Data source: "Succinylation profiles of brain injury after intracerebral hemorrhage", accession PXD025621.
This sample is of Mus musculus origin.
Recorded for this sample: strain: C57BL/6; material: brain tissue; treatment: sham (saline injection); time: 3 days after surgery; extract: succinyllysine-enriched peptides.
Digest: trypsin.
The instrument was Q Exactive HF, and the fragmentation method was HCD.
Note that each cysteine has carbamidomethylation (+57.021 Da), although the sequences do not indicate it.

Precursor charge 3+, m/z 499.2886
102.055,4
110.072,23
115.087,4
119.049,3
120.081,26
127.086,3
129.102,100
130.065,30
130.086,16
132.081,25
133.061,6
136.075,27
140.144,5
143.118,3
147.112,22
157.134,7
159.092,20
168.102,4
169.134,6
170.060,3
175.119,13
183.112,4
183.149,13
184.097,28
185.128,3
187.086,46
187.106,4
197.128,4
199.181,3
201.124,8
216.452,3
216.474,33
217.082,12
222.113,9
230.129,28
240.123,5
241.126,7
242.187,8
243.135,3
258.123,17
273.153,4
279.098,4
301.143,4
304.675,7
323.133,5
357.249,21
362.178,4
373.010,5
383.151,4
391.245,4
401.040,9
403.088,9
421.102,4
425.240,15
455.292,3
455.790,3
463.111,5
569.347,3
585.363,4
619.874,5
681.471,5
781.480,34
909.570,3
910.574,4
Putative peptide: AWTDIKPVK(+100.02)PIK
Probability correct: 0.99
Alternative assignments: none
Chemical formula: C71H114N16O19 | Theoretical neutral mass: 1494.8446 Da | Precursor error: -0.4 ppm | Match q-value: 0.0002 | Protein: Microtubule-associated protein 6 (Map6, Q7TSJ2) | Protein positions: 436-447 | Neutral mass: 1494.844 Da
Identified fragments:
102.055,4 = n/a
110.072,23 = n/a
115.087,4 = n/a
119.049,3 = n/a
120.081,26 = n/a
127.086,3 = n/a
129.102,100 = y1-H2O
130.065,30 = n/a
130.086,16 = y1-NH3
132.081,25 = n/a
133.061,6 = n/a
136.075,27 = n/a
140.144,5 = n/a
143.118,3 = n/a
147.112,22 = y1
157.134,7 = n/a
159.092,20 = immonium W
168.102,4 = n/a
169.134,6 = n/a
170.060,3 = n/a
175.119,13 = n/a
183.112,4 = n/a
183.149,13 = n/a
184.097,28 = n/a
185.128,3 = n/a
187.086,46 = n/a
187.106,4 = n/a
197.128,4 = n/a
199.181,3 = n/a
201.124,8 = n/a
216.452,3 = n/a
216.474,33 = n/a
217.082,12 = n/a
222.113,9 = n/a
230.129,28 = a2
240.123,5 = n/a
241.126,7 = n/a
242.187,8 = y2-H2O
243.135,3 = n/a
258.123,17 = b2
273.153,4 = n/a
279.098,4 = n/a
301.143,4 = n/a
304.675,7 = n/a
323.133,5 = n/a
357.249,21 = y3
362.178,4 = n/a
373.010,5 = n/a
383.151,4 = n/a
391.245,4 = y6^2
401.040,9 = n/a
403.088,9 = n/a
421.102,4 = n/a
425.240,15 = int(PVK(+100.02))
455.292,3 = y7^2
455.790,3 = y7^2+i
463.111,5 = n/a
569.347,3 = y9^2
585.363,4 = y4
619.874,5 = y10^2
681.471,5 = n/a
781.480,34 = y6
909.570,3 = y7
910.574,4 = n/a